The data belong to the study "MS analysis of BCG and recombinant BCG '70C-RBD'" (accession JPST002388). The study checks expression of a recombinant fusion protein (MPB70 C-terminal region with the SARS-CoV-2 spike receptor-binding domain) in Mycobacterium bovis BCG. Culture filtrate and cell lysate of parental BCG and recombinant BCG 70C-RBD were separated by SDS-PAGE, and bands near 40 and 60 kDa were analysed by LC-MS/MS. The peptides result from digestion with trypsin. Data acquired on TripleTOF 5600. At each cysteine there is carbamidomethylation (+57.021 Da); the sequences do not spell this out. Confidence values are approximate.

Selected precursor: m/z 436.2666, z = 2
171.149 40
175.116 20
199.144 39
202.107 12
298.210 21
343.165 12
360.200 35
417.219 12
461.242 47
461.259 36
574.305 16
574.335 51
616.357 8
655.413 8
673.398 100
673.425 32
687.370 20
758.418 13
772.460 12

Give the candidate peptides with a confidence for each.
VVVLTGAGR - probable

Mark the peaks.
{"y7": 673.398, "y6": 574.335, "y5": 461.242, "a2": 171.149, "b2": 199.144, "y4": 360.200, "b3": 298.210, "y1": 175.116, "y4-NH3": 343.165, "y8": 772.460}

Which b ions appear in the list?
b2 and b3.